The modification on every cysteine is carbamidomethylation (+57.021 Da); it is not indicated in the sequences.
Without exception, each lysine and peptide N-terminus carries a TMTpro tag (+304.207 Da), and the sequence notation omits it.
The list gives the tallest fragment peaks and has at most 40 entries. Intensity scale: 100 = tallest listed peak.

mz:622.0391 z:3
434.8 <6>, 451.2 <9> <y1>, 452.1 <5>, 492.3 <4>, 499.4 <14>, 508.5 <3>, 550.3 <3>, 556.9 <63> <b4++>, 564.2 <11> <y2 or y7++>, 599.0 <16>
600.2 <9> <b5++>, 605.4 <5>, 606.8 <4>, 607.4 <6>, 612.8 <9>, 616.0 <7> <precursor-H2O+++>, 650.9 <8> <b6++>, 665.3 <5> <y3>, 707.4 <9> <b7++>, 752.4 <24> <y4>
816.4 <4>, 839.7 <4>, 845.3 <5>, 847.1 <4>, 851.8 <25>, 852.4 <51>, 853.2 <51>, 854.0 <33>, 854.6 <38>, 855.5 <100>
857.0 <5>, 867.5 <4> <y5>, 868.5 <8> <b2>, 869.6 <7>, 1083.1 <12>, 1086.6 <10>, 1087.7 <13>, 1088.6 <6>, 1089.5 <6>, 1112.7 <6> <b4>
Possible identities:
1. KMEDSTLK, probability 99%
Modified residues: only the fixed ones
Mass error: -0.1 ppm
Intensity explained: 26%
Backbone bonds with an ion: 6 of 7
Protein match: Sulfotransferase 1 family member D1 (Sult1d1, Q3UZZ6)
Protein positions: 283-290
Species: Mus musculus
Measured neutral mass: 1863.095 Da
Stretches of unproven order: K1-M2

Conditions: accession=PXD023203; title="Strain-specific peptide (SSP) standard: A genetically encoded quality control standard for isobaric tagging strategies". Sample organism: Mus musculus. Sample details: material: liver; mixed channels: liver from 8 mouse strains (129S1/SvImJ, A/J, C57BL/6J, CAST/EiJ, NOD/ShiLtJ, NZO/HlLtJ, PWK/PhJ, WSB/EiJ). The peptides come from proteins digested with trypsin. Fragment spectra were generated by CID and measured on Orbitrap Eclipse. Expect fragment mass errors of up to 0.5 m/z.